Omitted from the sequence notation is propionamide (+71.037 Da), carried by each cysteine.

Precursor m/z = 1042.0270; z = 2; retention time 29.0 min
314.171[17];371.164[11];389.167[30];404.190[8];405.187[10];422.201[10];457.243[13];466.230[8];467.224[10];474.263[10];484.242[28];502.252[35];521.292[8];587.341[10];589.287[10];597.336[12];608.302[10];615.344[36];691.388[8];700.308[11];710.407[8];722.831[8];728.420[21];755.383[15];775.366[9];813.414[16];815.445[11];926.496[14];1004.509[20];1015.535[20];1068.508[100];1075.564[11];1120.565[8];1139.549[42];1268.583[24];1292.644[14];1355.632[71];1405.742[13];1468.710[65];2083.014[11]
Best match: STAELIISEAPTDFSVQM[+15.9949]K [fairly high, 90%]
PTMs: oxidation on M18 | Chemical formula: C90H147N21O33S | Theoretical neutral mass: 2082.0191 Da | Precursor mass error: +9.8 ppm | Share of listed intensity explained: 75% | Cleavages seen: 10 of 18 | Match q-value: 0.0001 | Source protein: Titin (A0A8C4IIQ9) | Order not shown by the fragments: S1-E4, P11-D13, S15-V16, Q17-K19
Assignments: [(314.171, "int(AEL)"), (389.167, "b4"), (405.187, "y3-NH3"), (422.201, "y3"), (484.242, "b5-H2O"), (502.252, "b5"), (587.341, "a6"), (608.302, "y5"), (615.344, "b6"), (710.407, "b7-H2O"), (728.420, "b7"), (755.383, "y6"), (815.445, "b8"), (926.496, "b9-H2O"), (1004.509, "y9-CH4SO"), (1015.535, "b10"), (1068.508, "y9"), (1139.549, "y10"), (1268.583, "y11"), (1355.632, "y12"), (1468.710, "y13")]

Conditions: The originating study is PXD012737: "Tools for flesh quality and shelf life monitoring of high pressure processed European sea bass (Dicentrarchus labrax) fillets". Derived from Dicentrarchus labrax. Sample details: run type: pooled QC. Protease: trypsin. The data come from TripleTOF 5600.